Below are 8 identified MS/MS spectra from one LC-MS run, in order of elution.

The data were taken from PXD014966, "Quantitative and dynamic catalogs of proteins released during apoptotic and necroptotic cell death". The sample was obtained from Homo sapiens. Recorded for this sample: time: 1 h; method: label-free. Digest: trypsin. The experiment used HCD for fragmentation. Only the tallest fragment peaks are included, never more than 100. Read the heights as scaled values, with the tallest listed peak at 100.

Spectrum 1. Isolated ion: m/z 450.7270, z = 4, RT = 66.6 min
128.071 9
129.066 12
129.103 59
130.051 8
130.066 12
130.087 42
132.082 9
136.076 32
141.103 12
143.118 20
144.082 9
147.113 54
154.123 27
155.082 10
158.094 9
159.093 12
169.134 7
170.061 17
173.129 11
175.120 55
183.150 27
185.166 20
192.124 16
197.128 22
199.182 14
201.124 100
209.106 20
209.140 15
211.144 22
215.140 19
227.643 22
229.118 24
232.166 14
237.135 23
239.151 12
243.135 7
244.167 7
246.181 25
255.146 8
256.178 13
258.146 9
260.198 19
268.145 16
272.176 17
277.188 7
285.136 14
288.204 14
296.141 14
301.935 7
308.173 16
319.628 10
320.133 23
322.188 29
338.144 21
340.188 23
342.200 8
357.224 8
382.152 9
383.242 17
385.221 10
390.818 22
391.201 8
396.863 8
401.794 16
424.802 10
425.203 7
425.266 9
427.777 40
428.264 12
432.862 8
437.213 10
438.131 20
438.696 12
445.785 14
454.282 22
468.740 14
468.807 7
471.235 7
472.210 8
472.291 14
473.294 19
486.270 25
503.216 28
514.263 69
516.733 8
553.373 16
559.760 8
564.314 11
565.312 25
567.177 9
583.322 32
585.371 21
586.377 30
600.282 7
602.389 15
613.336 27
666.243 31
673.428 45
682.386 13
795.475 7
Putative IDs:
  VREEVPLELVEAHVK with an iron(III) ion in place of three protons (+52.911 Da) (unlocalised): probable
Marked peaks: {"129.103": "y1-H2O", "130.087": "y1-NH3", "147.113": "y1", "192.124": "y3^2+", "227.643": "y4^2+", "239.151": "b2-NH3", "246.181": "y2", "256.178": "b2", "308.173": "internal-AHV", "338.144": "internal-EAH", "340.188": "internal-PLE", "382.152": "b6^2+", "383.242": "y3", "437.213": "internal-VEAH", "438.131": "b3", "438.696": "b7^2+", "454.282": "y4", "503.216": "b8^2+", "559.760": "b9^2+", "565.312": "y5-H2O", "567.177": "b4", "583.322": "y5", "600.282": "b10-H2O^2+", "666.243": "b5", "682.386": "y6", "795.475": "y7"}

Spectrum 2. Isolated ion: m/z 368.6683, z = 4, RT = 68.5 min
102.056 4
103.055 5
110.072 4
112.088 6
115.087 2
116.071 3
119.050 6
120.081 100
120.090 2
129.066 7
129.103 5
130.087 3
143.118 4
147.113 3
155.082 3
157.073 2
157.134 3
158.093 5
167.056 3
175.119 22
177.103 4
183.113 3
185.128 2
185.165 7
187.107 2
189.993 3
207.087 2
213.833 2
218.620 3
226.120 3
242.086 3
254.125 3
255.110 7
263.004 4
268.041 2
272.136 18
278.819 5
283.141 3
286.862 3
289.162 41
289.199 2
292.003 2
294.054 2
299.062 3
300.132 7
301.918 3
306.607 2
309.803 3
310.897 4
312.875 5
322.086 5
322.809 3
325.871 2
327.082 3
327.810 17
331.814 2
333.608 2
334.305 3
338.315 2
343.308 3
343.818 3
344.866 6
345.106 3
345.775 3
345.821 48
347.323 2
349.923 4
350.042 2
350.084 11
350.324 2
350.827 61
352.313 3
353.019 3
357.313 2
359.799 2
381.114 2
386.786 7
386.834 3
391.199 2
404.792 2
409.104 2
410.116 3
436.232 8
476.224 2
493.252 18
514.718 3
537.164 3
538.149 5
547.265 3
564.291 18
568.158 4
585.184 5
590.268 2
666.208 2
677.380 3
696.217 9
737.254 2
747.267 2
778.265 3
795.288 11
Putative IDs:
  GAVSAEQVIAGFNR, carrying an iron(III) ion in place of three protons (+52.911 Da) at an undetermined site: probable
Marked peaks: {"112.088": "immonium R-NH3", "120.081": "immonium F", "129.066": "b2", "157.134": "internal-IA-CO", "158.093": "y1-NH3", "175.119": "y1", "185.128": "internal-IA", "187.107": "internal-VS", "218.620": "y3^2+", "272.136": "y2-NH3", "289.162": "y2", "436.232": "y3", "476.224": "y4-NH3", "493.252": "y4", "547.265": "y5-NH3", "564.291": "y5", "568.158": "b6", "677.380": "y6", "696.217": "b7", "778.265": "b8-NH3", "795.288": "b8"}

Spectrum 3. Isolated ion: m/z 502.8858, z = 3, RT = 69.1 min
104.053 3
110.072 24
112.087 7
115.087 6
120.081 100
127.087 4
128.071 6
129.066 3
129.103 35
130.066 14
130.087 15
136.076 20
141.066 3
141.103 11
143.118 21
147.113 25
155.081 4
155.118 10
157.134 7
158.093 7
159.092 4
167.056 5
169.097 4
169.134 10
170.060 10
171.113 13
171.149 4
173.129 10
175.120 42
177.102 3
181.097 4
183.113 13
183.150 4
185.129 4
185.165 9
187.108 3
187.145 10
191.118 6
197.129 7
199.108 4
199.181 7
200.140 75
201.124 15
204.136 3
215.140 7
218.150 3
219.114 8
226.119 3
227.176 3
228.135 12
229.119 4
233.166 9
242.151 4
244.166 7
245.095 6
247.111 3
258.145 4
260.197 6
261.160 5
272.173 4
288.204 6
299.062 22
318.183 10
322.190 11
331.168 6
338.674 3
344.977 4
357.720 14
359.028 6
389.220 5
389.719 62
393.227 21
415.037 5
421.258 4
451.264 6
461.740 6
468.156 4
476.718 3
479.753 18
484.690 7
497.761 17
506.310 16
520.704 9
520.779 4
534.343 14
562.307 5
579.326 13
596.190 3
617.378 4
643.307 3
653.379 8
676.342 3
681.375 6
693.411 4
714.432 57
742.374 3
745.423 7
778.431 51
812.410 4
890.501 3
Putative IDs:
  KADVEEEFLAFR and an iron(III) ion in place of three protons (+52.911 Da), position not fixed by the fragments: probable
Marked peaks: {"112.087": "immonium R-NH3", "120.081": "immonium F", "158.093": "y1-NH3", "175.120": "y1", "183.113": "b2-NH3", "200.140": "b2", "322.190": "y2", "393.227": "y3", "506.310": "y4", "596.190": "b5", "653.379": "y5"}

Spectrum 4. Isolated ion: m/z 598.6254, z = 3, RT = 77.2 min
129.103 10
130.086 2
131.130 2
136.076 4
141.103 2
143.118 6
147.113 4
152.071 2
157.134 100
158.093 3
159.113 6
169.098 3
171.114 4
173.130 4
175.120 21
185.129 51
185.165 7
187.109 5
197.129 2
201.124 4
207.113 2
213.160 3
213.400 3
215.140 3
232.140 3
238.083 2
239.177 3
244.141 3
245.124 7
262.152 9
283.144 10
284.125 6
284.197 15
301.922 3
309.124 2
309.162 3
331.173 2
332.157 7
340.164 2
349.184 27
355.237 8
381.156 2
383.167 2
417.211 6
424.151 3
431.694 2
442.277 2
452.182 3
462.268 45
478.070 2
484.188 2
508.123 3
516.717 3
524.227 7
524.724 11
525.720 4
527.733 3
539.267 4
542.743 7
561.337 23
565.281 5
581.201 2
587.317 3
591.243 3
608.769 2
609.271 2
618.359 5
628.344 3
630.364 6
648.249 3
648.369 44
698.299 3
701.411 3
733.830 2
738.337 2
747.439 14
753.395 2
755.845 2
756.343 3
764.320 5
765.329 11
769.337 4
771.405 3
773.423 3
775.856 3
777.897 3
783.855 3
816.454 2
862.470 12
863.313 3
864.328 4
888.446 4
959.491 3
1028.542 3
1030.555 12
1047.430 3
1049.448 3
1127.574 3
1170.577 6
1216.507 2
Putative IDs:
  AIVAIENPADVSVISSR plus an iron(III) ion in place of three protons (+52.911 Da), site not determined: probable
Marked peaks: {"141.103": "internal-PA-CO", "143.118": "internal-VA-CO", "157.134": "a2", "158.093": "y1-NH3", "159.113": "internal-VS-CO", "169.098": "internal-PA", "171.114": "internal-VA", "173.130": "internal-IS-CO", "175.120": "y1", "185.129": "b2", "185.165": "internal-IV-CO", "187.109": "internal-VS", "201.124": "internal-IS", "213.160": "internal-IV", "244.141": "y2-H2O", "245.124": "y2-NH3", "262.152": "y2", "284.125": "internal-PAD", "284.197": "b3", "331.173": "y3-H2O", "332.157": "y3-NH3", "349.184": "y3", "355.237": "b4", "462.268": "y4", "561.337": "y5", "630.364": "y6-H2O", "648.369": "y6", "747.439": "y7", "755.845": "y14^2+", "756.343": "y14^2+ isotope", "764.320": "b7", "862.470": "y8", "1030.555": "y10", "1047.430": "b10", "1127.574": "y11-NH3", "1216.507": "b12-NH3"}

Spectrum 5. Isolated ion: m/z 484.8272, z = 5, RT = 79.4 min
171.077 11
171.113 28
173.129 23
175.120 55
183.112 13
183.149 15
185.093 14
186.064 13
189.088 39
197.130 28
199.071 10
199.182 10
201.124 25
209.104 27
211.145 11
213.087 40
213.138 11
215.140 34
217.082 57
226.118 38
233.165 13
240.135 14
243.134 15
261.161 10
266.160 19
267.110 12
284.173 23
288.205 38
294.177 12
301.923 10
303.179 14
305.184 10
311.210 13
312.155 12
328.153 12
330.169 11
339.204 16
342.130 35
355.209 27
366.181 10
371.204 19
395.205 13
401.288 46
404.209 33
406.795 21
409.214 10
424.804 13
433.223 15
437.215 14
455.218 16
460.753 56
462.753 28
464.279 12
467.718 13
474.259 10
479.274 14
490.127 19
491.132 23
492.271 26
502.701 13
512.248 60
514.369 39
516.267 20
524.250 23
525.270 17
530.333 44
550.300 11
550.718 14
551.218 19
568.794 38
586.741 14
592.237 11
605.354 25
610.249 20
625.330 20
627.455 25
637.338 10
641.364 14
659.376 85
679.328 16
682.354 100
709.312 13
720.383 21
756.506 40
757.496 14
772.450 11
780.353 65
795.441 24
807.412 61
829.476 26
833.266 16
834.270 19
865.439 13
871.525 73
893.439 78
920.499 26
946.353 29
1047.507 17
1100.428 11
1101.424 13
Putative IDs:
  AVEHLDDLPGALSELSDLHAHK with an iron(III) ion in place of three protons (+52.911 Da); the site is not settled: probable
Marked peaks: {"171.113": "b2", "226.118": "internal-PGA", "266.160": "y2-H2O", "284.173": "y2", "303.179": "y5^2+", "312.155": "internal-LSE-H2O", "330.169": "internal-LSE", "339.204": "internal-LPGA", "355.209": "y3", "366.181": "internal-VEH", "395.205": "y7-H2O^2+", "404.209": "y7^2+", "437.215": "b4", "460.753": "y8^2+", "474.259": "y4-H2O", "492.271": "y4", "516.267": "y9-H2O^2+", "525.270": "y9^2+", "550.300": "b5", "550.718": "b10^2+", "551.218": "b10^2+ isotope", "568.794": "y10^2+", "605.354": "y5", "625.330": "y11^2+", "720.383": "y6", "807.412": "y7", "833.266": "b7", "920.499": "y8", "946.353": "b8", "1100.428": "b10", "1101.424": "b10 isotope"}

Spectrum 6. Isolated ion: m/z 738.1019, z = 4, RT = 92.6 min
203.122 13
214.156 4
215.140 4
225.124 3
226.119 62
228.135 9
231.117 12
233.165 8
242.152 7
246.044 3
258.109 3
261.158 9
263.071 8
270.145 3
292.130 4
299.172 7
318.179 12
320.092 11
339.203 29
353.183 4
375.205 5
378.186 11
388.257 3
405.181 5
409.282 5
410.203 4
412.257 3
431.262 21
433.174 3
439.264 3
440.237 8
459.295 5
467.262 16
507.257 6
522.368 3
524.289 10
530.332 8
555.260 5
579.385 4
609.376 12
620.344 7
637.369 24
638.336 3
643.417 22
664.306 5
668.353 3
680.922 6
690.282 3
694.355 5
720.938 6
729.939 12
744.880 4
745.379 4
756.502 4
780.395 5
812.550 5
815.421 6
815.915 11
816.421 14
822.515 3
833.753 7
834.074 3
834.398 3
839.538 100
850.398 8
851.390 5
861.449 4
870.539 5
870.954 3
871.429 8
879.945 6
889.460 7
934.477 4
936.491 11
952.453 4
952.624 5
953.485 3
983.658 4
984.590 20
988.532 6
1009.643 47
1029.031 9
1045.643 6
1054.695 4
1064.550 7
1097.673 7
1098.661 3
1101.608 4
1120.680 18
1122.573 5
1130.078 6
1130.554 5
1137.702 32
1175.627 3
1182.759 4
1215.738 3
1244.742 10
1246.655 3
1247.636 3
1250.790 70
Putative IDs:
  DM[Oxidation]GLQEMAGQLQAATHQGLHFIDQHR picked at isotope +1: probable
Chemical formula: C124H194N40O40S2
Marked peaks: {"263.071": "b2", "320.092": "b3", "405.181": "a4", "433.174": "b4", "440.237": "y3", "555.260": "y4", "668.353": "y5", "690.282": "b6", "694.355": "y11^2+", "744.880": "y12^2+", "745.379": "y12^2+ isotope", "780.395": "y13^2+", "815.421": "y6", "815.915": "y14^2+", "816.421": "y14^2+ isotope", "870.954": "y15-H2O^2+", "871.429": "y15-NH3^2+", "879.945": "y15^2+", "934.477": "y7-H2O", "936.491": "y16^2+", "1029.031": "y18^2+", "1064.550": "y19^2+", "1122.573": "y9", "1130.078": "y20^2+"}

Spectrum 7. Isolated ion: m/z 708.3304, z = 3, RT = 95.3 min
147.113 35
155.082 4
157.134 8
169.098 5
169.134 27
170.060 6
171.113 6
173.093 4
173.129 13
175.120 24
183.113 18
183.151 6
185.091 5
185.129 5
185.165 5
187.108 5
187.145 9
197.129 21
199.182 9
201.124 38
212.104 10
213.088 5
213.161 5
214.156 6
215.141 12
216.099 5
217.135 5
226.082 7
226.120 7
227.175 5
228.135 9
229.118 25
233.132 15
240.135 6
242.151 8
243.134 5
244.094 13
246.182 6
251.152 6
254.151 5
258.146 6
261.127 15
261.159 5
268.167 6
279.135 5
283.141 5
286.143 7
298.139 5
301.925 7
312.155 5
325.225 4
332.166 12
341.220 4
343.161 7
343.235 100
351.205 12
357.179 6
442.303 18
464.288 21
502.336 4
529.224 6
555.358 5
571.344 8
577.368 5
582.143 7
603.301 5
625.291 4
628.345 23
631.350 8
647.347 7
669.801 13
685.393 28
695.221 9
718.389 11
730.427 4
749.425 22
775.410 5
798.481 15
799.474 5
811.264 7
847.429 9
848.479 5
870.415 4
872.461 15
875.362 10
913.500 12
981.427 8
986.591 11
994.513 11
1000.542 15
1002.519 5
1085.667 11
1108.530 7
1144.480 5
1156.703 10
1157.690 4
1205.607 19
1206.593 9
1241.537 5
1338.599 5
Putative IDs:
  LDGNELDLSLSDLNEVPVK plus an iron(III) ion in place of three protons (+52.911 Da), site not determined: probable
Marked peaks: {"147.113": "y1", "201.124": "a2", "229.118": "b2", "246.182": "y2", "258.146": "a3", "286.143": "b3", "325.225": "y3-H2O", "343.161": "internal-DLN", "343.235": "y3", "357.179": "internal-LNE", "442.303": "y4", "571.344": "y5", "582.143": "b5", "685.393": "y6", "695.221": "b6", "798.481": "y7", "913.500": "y8", "1000.542": "y9"}

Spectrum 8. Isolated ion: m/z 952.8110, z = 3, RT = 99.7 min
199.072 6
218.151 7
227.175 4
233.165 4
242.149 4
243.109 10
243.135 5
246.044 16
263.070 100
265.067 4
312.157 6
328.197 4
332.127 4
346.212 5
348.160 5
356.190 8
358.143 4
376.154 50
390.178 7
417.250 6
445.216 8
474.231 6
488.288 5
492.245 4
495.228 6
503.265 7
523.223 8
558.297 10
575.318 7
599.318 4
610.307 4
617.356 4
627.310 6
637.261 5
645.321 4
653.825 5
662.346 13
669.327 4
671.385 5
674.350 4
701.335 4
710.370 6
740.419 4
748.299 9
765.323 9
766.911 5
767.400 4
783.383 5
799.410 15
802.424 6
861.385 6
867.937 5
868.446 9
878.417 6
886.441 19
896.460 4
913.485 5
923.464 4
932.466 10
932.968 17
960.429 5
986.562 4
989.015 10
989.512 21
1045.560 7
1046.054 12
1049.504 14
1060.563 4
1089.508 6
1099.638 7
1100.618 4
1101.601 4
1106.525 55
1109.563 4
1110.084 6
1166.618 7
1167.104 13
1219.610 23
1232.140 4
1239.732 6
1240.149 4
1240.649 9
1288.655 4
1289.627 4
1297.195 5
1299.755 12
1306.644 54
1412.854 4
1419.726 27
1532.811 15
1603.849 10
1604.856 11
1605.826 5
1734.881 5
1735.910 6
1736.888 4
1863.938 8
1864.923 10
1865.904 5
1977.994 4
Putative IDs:
  DM[Oxidation]LFNQLIEMALLSLGYSHSSAAQAK picked at isotope +2: secure
Chemical formula: C125H200N32O40S2
Marked peaks: {"199.072": "b2-CH4SO", "218.151": "y2", "227.175": "internal-LI", "242.149": "internal-QL", "243.109": "internal-NQ", "243.135": "internal-IE", "263.070": "b2", "312.157": "b3-CH4SO", "328.197": "y3-H2O", "332.127": "internal-EMA", "346.212": "y3", "348.160": "a3", "358.143": "b3-H2O", "376.154": "b3", "390.178": "internal-FNQ", "417.250": "y4", "445.216": "internal-IEMA", "488.288": "y5", "495.228": "a4", "503.265": "internal-LFNQ", "523.223": "b4", "558.297": "y6-NH3", "575.318": "y6", "610.307": "y12^2+", "637.261": "b5", "645.321": "y7-NH3", "653.825": "y13^2+", "662.346": "y7", "710.370": "y14^2+", "748.299": "b6-NH3", "765.323": "b6", "766.911": "y15^2+", "799.410": "y8", "802.424": "y16^2+", "861.385": "b7-NH3", "867.937": "y17^2+", "868.446": "y17^2+ isotope", "878.417": "b7", "886.441": "y9", "923.464": "y18-H2O^2+", "932.466": "y18^2+", "932.968": "y18^2+ isotope", "989.015": "y19^2+", "989.512": "y19^2+ isotope", "1045.560": "y20^2+", "1046.054": "y20^2+ isotope", "1049.504": "y10", "1089.508": "y11-NH3", "1106.525": "y11", "1166.618": "y22^2+", "1219.610": "y12", "1240.149": "y23^2+", "1240.649": "y23^2+ isotope", "1289.627": "y13-NH3", "1306.644": "y13", "1419.726": "y14", "1532.811": "y15", "1603.849": "y16", "1604.856": "y16 isotope", "1734.881": "y17", "1863.938": "y18"}